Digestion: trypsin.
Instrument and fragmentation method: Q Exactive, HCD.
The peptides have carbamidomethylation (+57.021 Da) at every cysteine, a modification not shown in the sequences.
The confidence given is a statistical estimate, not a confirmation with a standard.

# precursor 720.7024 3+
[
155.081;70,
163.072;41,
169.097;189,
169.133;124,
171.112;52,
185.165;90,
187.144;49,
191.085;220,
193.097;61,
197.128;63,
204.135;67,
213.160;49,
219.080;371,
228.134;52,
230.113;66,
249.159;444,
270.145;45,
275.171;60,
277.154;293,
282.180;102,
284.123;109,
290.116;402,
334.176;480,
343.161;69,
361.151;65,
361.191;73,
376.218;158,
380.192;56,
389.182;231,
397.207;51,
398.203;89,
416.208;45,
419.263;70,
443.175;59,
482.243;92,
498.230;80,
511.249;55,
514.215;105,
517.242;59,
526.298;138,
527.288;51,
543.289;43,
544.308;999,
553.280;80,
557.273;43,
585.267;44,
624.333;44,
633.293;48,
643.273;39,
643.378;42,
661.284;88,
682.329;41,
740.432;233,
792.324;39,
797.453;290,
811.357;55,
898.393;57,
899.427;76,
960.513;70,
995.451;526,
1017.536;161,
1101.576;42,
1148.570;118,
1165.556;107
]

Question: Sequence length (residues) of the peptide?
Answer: Residues: 22.

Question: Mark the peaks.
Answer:
  155.081 internal-GP
  169.097 internal-PA
  169.133 internal-PV-CO
  171.112 internal-AV
  191.085 a2
  197.128 internal-PV
  219.080 b2
  228.134 internal-VAG
  230.113 internal-TQ
  270.145 internal-PAT
  275.171 y2
  282.180 internal-PAI
  284.123 internal-DPA
  290.116 b3
  343.161 internal-AGVD
  361.191 a4
  376.218 y3
  389.182 b4
  397.207 internal-DPAI
  398.203 internal-PATQ
  517.242 b6
  526.298 y5-H2O
  544.308 y5
  643.378 y6
  740.432 y7
  797.453 y8
  899.427 b10
  960.513 y9
  1017.536 y10
  1148.570 y11

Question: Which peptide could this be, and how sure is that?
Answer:
* SMAVAGVDPAIMGYGPVPATQK | 99%